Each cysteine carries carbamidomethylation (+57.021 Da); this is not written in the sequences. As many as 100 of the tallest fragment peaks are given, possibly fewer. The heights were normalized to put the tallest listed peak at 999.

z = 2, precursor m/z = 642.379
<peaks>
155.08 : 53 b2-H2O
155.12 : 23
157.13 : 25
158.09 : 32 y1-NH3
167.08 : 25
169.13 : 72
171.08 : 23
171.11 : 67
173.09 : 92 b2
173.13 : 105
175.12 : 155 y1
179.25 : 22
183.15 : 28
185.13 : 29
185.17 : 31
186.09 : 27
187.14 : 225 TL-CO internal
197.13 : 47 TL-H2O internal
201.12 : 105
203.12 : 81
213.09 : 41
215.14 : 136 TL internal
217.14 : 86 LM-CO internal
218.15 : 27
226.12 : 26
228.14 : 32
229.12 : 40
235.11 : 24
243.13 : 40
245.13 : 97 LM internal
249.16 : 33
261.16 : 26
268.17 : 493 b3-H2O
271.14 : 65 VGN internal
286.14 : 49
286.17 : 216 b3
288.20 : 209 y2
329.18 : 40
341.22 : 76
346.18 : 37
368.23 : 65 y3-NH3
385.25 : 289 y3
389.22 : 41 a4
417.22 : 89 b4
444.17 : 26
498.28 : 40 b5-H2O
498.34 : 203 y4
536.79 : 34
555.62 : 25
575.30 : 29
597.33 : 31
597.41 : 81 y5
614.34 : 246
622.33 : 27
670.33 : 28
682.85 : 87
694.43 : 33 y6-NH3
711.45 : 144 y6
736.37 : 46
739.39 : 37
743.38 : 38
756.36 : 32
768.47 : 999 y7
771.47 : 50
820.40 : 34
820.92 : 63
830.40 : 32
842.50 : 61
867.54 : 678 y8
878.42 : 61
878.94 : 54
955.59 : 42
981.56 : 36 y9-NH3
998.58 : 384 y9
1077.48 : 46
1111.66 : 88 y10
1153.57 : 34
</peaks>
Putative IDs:
1. ATLMVGNVLPLR (0.99)
Modified residues: none
Cleavages seen: 10 of 11
Precursor neutral mass: 1282.743 Da
Stretches of unproven order: A1-T2

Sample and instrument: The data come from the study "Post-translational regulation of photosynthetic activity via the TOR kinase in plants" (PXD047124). This sample is of Nicotiana benthamiana origin. Sample conditions: material: leaf. Digest: trypsin. Which instrument and fragmentation? Q Exactive and HCD.